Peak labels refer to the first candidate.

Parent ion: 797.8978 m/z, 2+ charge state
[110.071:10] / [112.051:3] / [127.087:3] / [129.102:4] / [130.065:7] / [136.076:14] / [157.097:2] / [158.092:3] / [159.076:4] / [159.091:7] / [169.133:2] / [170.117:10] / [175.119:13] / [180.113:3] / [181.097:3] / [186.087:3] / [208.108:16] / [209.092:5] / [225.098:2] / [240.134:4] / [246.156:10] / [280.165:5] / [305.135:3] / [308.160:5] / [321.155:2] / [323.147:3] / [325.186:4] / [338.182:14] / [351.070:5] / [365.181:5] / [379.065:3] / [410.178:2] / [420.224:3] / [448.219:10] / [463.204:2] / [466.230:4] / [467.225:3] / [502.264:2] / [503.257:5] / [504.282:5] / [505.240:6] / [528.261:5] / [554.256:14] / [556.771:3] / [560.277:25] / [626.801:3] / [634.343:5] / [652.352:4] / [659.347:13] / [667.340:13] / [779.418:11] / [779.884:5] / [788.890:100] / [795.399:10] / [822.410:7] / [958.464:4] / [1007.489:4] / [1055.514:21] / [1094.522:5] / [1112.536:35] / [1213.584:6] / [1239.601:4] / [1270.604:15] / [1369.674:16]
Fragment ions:
* 175.119 = y1
* 338.182 = y2
* 467.225 = y3
* 554.256 = y4
* 667.340 = y5
* 795.399 = y6
* 1055.514 = y8
* 528.261 = y8(2+)
* 1112.536 = y9
* 556.771 = y9(2+)
* 1213.584 = y10
* 1270.604 = y11
* 1369.674 = y12
* 325.186 = b3
* 158.092 = y1-NH3
* 321.155 = y2-NH3
* 1094.522 = y9-H2O
* 626.801 = y11-H2O(2+)
* 208.108 = b2-H2O
* 209.092 = b2-NH3
* 308.160 = b3-NH3
* 365.181 = b4-NH3
* 466.230 = b5-NH3
* 1239.601 = b12-H2O
* 788.890 = p-H2O(2+)
* 129.102 = VG-CO internal
* 157.097 = VG internal
* 159.076 = GT internal
* 502.264 = P[Oxidation]FQL internal
* 136.076 = imm(Y)
Best candidate: QPVGTGP[Oxidation]FQLSEYR 0.45
Measured neutral mass: 1593.781 Da

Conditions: Proteins were digested with trypsin. Acquisition: HCD on Q Exactive HF.